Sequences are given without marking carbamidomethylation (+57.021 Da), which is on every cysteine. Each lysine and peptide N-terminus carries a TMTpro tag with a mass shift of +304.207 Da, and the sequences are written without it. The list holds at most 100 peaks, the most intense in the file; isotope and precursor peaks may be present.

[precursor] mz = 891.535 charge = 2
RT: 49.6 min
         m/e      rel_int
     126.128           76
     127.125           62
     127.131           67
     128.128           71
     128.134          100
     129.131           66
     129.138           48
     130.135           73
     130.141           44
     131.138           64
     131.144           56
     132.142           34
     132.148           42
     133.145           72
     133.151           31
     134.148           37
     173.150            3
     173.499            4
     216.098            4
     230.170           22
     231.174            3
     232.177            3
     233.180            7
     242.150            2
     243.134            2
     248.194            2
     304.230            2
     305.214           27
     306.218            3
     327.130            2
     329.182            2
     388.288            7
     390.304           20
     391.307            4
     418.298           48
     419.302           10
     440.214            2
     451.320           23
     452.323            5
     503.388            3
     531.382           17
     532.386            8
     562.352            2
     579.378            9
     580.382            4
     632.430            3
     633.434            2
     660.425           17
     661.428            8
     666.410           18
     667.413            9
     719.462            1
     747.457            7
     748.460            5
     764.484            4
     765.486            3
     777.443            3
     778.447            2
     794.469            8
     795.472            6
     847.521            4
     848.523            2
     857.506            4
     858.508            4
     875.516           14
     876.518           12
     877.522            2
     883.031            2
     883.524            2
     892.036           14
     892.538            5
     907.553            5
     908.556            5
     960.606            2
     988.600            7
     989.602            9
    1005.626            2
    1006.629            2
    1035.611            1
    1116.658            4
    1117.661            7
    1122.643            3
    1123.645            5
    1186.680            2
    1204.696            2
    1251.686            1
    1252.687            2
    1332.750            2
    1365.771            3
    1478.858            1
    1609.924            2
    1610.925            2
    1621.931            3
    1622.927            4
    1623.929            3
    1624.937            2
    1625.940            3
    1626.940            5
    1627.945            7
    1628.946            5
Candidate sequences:
1. LLESQLQSQK	almost certain, 99%
PTMs: only the fixed ones; Formula: C66[13C]14H138N16[15N]4O24; Monoisotopic mass: 1781.0544 Da; Explained intensity: 89%; Cleavages seen: 9 of 9; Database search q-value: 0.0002; Observed mass: 1781.055 Da
Peaks accounted for: [(128.134, "reporter ion"), (126.128, "reporter ion"), (130.135, "reporter ion"), (133.145, "reporter ion"), (128.128, "reporter ion"), (127.131, "reporter ion"), (129.131, "reporter ion"), (131.138, "reporter ion"), (127.125, "reporter ion"), (131.144, "reporter ion"), (129.138, "reporter ion"), (418.298, "b_1"), (130.141, "reporter ion"), (132.148, "reporter ion"), (134.148, "reporter ion"), (132.142, "reporter ion"), (133.151, "reporter ion"), (305.214, "tag ion"), (451.320, "y_1"), (390.304, "a_1"), (666.410, "y_3"), (660.425, "b_3"), (531.382, "b_2"), (875.516, "b_5"), (876.518, "b_5 M+1"), (419.302, "b_1 M+1"), (667.413, "y_3 M+1"), (579.378, "y_2"), (661.428, "b_3 M+1"), (532.386, "b_2 M+1"), (794.469, "y_4"), (988.600, "b_6"), (747.457, "b_4"), (795.472, "y_4 M+1"), (908.556, "y_5 M+1"), (452.323, "y_1 M+1"), (907.553, "y_5"), (748.460, "b_4 M+1"), (857.506, "b_5-H2O"), (858.508, "b_5-H2O M+1"), (1116.658, "b_7"), (580.382, "y_2 M+1"), (391.307, "a_1 M+1"), (216.098, "internal-SQ"), (847.521, "a_5"), (306.218, "tag ion M+1"), (632.430, "a_3"), (503.388, "a_2"), (777.443, "y_4-NH3"), (1122.643, "y_7"), (633.434, "a_3 M+1"), (848.523, "a_5 M+1"), (562.352, "y_2-NH3"), (329.182, "internal-SQL"), (778.447, "y_4-NH3 M+1"), (243.134, "internal-LE"), (242.150, "internal-QL"), (960.606, "a_6"), (877.522, "b_5 M+2"), (1251.686, "y_8"), (719.462, "a_4"), (1035.611, "y_6")]

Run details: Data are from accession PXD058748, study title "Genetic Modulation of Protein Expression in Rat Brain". The sample was obtained from Rattus norvegicus. Conditions of this sample: material: whole brain. Protease: trypsin. How were the spectra acquired? On Orbitrap Fusion, using HCD.